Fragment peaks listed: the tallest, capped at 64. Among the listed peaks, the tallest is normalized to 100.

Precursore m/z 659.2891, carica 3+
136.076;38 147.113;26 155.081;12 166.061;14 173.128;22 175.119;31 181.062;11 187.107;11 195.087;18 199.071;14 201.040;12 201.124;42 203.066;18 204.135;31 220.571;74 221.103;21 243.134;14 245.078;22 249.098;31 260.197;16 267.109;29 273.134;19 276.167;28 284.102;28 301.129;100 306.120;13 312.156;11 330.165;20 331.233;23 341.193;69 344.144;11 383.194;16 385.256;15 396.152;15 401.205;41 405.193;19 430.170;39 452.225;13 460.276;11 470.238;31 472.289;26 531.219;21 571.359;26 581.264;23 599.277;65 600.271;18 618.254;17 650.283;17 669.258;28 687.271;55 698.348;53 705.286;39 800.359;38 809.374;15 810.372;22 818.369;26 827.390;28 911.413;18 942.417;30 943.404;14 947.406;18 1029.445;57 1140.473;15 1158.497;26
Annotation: 301.129 is b2, 341.193 is y3, 599.277 is y5, 1029.445 is y9, 687.271 is b6-H2O, 698.348 is y6, 201.124 is internal SL, 705.286 is b6, 430.170 is b3, 136.076 is Imm-Y, 800.359 is b7-H2O, 470.238 is y4, 249.098 is internal HE-H2O, 204.135 is y2, 942.417 is y8, 267.109 is internal HE, 827.390 is y7, 147.113 is y1, 818.369 is b7, 1158.497 is y10, 581.264 is y5-H2O, 245.078 is internal DE, 173.128 is internal SL-CO, 810.372 is y7-NH3, 531.219 is b4, 330.165 is internal SLE, 405.193 is y7-H2O 2+, 273.134 is a2, 947.406 is b8, 195.087 is internal HG, 203.066 is internal SD, 618.254 is b5, 809.374 is y7-H2O, 1140.473 is y10-H2O, 396.152 is internal EEH, 243.134 is internal LE, 452.225 is y4-H2O, 344.144 is b6-H2O 2+, 312.156 is internal SLE-H2O, 187.107 is y2-NH3
Match: YHETSSLESDEVEEHGK (99%)
Theoretical neutral mass: 1974.8443 Da | Mass error: +0.6 ppm | Backbone bonds with an ion: 15 of 16 | Protein match: Plasmodium RESA N-terminal domain-containing protein (PF3D7_0402100, Q8I205) | Location: 54-70 | Organism: Plasmodium falciparum | Observed mass: 1974.845 Da | Residues whose order the peaks leave open: Y1-H2

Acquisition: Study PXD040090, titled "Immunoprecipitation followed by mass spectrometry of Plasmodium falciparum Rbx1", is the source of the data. The analysed material came from Plasmodium falciparum 3D7. Interaction partners of the Plasmodium falciparum RING-box protein Rbx1 were identified by Myc-Trap immunoprecipitation from parasites episomally expressing myc-tagged PfRbx1. Wild type D10 parasites processed the same way served as the control, with three experiments each. Recorded for this sample: genotype: episomal PfRbx1-myc expression; treatment: Myc-Trap immunoprecipitation; extract: anti-Myc immunoprecipitate eluate. Protease: trypsin. For these measurements the instrument was Q Exactive HF and fragmentation was done by HCD.